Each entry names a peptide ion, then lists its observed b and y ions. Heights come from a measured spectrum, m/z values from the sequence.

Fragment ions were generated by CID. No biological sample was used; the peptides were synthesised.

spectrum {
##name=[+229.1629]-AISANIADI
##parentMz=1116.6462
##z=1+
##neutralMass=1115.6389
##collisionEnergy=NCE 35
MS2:
414.291|10 b2
501.323|9 b3
572.361|12 b4
686.403|47 b5
799.488|53 b6
816.446|1 y8
870.525|37 b7
985.552|100 b8
}

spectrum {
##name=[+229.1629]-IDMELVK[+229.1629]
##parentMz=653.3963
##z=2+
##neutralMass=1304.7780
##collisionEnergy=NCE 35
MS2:
343.254|19 b1
376.276|79 y1
458.281|100 b2
475.344|23 y2
482.273|14 y6^2
588.428|47 y3
589.322|27 b3
717.471|23 y4
718.364|48 b4
831.448|36 b5
848.511|89 y5
930.517|46 b6
963.538|50 y6
}

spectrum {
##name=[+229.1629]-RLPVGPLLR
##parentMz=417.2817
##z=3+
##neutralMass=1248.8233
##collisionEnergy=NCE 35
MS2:
175.119|26 y1
193.639|19 b1^2
249.674|13 y4^2
278.184|6 y5^2
288.203|6 y2
298.708|3 b3^2
348.242|7 b4^2
376.753|20 b5^2
386.271|4 b1
401.287|9 y3
425.279|7 b6^2
432.787|1 y8^2
481.821|75 b7^2
498.340|22 y4
499.355|6 b2
538.363|100 b8^2
555.361|63 y5
654.430|5 y6
695.477|1 b4
751.482|11 y7
752.498|6 b5
864.567|2 y8
962.635|4 b7
}

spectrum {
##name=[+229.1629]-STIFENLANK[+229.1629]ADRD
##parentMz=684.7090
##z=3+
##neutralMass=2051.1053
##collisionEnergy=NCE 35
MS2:
290.146|20 y2
317.202|2 b1
405.173|2 y3
417.238|2 y5^2
418.250|4 b2
474.259|2 y6^2
476.210|4 y4
509.778|3 y7^2
531.334|13 b3
566.320|6 y8^2
623.341|13 y9^2
678.402|8 b4
761.397|8 y11^2
788.959|14 b10^2
807.445|15 b5
817.939|6 y12^2
824.477|8 b11^2
833.468|6 y5
868.462|12 y13^2
881.991|100 b12^2
921.488|12 b6
947.511|35 y6
1018.548|4 y7
1034.572|2 b7
1105.609|2 b8
1219.652|1 b9
}

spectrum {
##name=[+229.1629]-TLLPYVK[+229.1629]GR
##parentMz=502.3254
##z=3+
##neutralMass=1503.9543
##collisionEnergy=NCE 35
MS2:
175.119|10 y1
232.140|2 y2
295.203|2 y3^2
331.218|13 b1
344.737|9 y4^2
426.269|6 y5^2
444.302|45 b2
474.795|65 y6^2
531.337|29 y7^2
557.386|100 b3
587.879|45 y8^2
589.398|10 y3
637.418|55 b7^2
654.439|2 b4
665.929|67 b8^2
688.467|12 y4
817.502|21 b5
851.530|4 y5
916.570|3 b6
948.583|31 y6
1061.667|2 y7
1174.751|1 y8
}

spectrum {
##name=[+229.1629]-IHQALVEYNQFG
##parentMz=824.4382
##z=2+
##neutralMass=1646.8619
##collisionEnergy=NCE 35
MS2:
343.254|2 b1
351.166|1 y3
446.284|3 b6^2
465.209|2 y4
480.313|3 b2
510.806|10 b7^2
592.337|7 b8^2
608.372|4 b3
628.273|3 y5
649.359|18 b9^2
653.315|2 y11^2
679.409|7 b4
713.388|100 b10^2
757.315|6 y6
786.922|81 b11^2
792.493|33 b5
856.384|3 y7
891.561|28 b6
969.468|1 y8
1020.604|16 b7
1168.563|1 y10
1183.667|12 b8
1297.710|6 b9
1305.622|1 y11
}

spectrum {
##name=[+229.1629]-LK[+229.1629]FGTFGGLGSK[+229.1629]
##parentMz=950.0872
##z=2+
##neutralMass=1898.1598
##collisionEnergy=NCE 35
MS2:
343.254|15 b1
376.276|60 y1
463.308|18 y2
520.329|56 y3
576.863|2 b6^2
605.373|3 b7^2
633.413|29 y4
690.435|38 y5
700.512|96 b2
718.937|29 b10^2
747.456|73 y6
762.453|9 b11^2
778.964|90 y11^2
847.581|49 b3
894.525|43 y7
904.602|24 b4
995.572|20 y8
1005.650|30 b5
1052.594|73 y9
1152.718|39 b6
1199.662|100 y10
1209.740|22 b7
1266.761|28 b8
1379.845|47 b9
1436.867|19 b10
1523.899|20 b11
1556.920|29 y11
}

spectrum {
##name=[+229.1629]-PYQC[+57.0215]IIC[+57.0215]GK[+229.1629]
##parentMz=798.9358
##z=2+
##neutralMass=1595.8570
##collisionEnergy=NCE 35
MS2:
376.276|32 y1
433.297|35 y2
490.286|29 b2
593.328|100 y3
618.345|60 b3
635.828|3 y8^2
706.412|79 y4
778.376|53 b4
819.496|39 y5
891.460|69 b5
979.527|75 y6
1004.544|66 b6
1107.585|33 y7
1164.574|22 b7
1221.596|20 b8
1270.649|17 y8
}

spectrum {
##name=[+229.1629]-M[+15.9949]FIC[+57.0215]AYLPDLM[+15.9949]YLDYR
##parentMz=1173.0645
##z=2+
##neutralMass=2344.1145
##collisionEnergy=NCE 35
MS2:
338.182|33 y2
637.358|17 b3
868.426|17 b5
989.476|100 y7
1031.489|67 b6
1144.573|100 b7
1201.556|100 y9
1314.640|33 y10
1356.653|67 b9
1477.703|17 y11
1548.740|17 y12
1708.771|33 y13
}

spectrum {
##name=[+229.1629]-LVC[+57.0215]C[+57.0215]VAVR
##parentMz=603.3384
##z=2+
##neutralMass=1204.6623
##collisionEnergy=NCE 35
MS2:
175.119|12 y1
343.254|53 b1
345.224|8 y3
382.681|2 y6^2
442.323|41 b2
444.293|7 y4
762.384|41 b4
764.354|63 y6
861.452|43 b5
863.423|100 y7
932.490|86 b6
1031.558|60 b7
}

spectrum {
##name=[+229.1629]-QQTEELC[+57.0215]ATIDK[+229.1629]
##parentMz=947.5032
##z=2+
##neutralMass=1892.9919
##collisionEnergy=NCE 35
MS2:
358.229|12 b1
376.276|100 y1
486.287|13 b2
491.303|27 y2
587.335|11 b3
604.387|12 y3
705.434|22 y4
716.378|29 b4
776.472|18 y5
845.420|46 b5
936.502|25 y6
958.504|28 b6
1049.586|31 y7
1118.535|23 b7
1178.629|21 y8
1189.572|18 b8
1290.620|13 b9
1307.671|13 y9
1403.704|8 b10
1408.719|18 y10
1518.731|100 b11
1536.778|16 y11
}